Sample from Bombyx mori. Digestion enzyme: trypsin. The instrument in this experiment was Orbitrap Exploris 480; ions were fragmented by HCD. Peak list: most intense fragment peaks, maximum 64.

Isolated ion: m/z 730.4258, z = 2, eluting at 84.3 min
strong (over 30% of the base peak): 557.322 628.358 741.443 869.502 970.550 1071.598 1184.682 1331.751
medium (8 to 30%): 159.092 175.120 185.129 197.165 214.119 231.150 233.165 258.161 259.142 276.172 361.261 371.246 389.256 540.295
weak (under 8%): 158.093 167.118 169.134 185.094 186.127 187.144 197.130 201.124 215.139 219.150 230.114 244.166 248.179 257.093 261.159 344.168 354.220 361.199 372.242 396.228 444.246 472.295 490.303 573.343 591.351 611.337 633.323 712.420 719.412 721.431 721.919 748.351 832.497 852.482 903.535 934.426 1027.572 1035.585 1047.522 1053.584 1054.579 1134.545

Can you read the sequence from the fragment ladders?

Precursor (2+) at m/z 730.4258: neutral mass 1458.837 Da.

The y series is read from the C-terminus and starts from water plus a proton (19.018):
y1 175.120: +156.102 = R
y2 361.199: +186.079 = W
y4 557.322: +196.123 = possibly P + V
y5 628.358: +71.036 = A
y6 741.443: +113.085 = L/I
y7 869.502: +128.059 = Q
y8 970.550: +101.048 = T
y9 1071.598: +101.048 = T
y10 1184.682: +113.084 = L/I
y11 1331.751: +147.069 = F
Remainder from the last y ion to MH+: 128.09 = K

b series, read from the N-terminus, starting from a proton (1.007):
b2 276.172: +275.165 = possibly F + K
b3 389.256: +113.084 = L/I
b4 490.303: +101.047 = T
b5 591.351: +101.048 = T
b6 719.412: +128.061 = Q
b7 832.497: +113.085 = L/I
b8 903.535: +71.038 = A

Putting the steps together: KFLTTQLA{196.123}WR. This is not a full sequence. Mass does not tell L from I, so L stands for either.

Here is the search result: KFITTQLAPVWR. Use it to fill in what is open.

PV accounts for the 196.123 gap (calc. 196.121).
Whole peptide: calculated 1458.835 Da, measured 1458.837.

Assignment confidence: almost certain
Peak identities:
m/z 1071.598: y9
m/z 1184.682: y10
m/z 970.550: y8
m/z 628.358: y5
m/z 741.443: y6
m/z 557.322: y4
m/z 1331.751: y11
m/z 869.502: y7
m/z 175.120: y1
m/z 389.256: b3
m/z 276.172: b2
m/z 371.246: b3-H2O
m/z 540.295: y4-NH3
m/z 159.092: imm(W)
m/z 233.165: internal FI-CO
m/z 258.161: b2-H2O
m/z 185.129: internal LA
m/z 361.261: a3
m/z 259.142: b2-NH3
m/z 472.295: b4-H2O
m/z 490.303: b4
m/z 261.159: internal FI
m/z 361.199: y2
m/z 852.482: y7-NH3
m/z 721.919: precursor-NH3++
m/z 248.179: a2
m/z 903.535: b8
m/z 719.412: b6
m/z 1054.579: y9-NH3
m/z 230.114: internal TQ
m/z 591.351: b5
m/z 832.497: b7
m/z 215.139: internal IT
m/z 197.130: internal PV
m/z 444.246: internal ITTQ
m/z 611.337: y5-NH3
m/z 1053.584: y9-H2O
m/z 187.144: internal IT-CO
m/z 169.134: internal PV-CO
m/z 158.093: y1-NH3
m/z 573.343: b5-H2O